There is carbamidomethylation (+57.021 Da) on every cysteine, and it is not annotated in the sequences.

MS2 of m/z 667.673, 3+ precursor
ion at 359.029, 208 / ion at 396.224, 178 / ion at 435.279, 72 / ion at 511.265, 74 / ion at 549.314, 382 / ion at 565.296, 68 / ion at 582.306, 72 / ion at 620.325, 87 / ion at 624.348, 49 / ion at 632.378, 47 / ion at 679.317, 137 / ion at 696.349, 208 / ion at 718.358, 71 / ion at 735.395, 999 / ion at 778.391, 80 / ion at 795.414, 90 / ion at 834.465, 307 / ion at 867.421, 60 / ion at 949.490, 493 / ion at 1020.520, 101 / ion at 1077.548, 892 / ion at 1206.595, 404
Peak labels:
  396.224 int(NPLA)
  435.279 y3
  511.265 b4
  549.314 y4
  582.306 b5
  679.317 b6-17
  696.349 b6
  718.358 y5-17
  735.395 y5
  778.391 b7-17
  795.414 b7
  834.465 y6
  949.490 y7
  1020.520 y8
  1077.548 y9
  1206.595 y10
Likeliest peptide: WNPLANVEGADVWNFLR
Confidence in the match: 99%
Alternatives: none found
Chemical formula: C93H133N25O25
Calculated mass: 1999.9904 Da
Explained intensity: 90%
Cleavages seen: 11 of 16
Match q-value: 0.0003
Observed mass: 1999.997 Da
Order not fixed by the main ion series: W1-L4, F15-R17

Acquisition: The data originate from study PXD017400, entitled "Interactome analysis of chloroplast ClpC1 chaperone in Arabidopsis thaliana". Species of origin: Arabidopsis thaliana. Experimental condition: material: rosette leaf, StrepTactin affinity eluate. Peptides were produced with trypsin as the protease. Instrument = Q Exactive.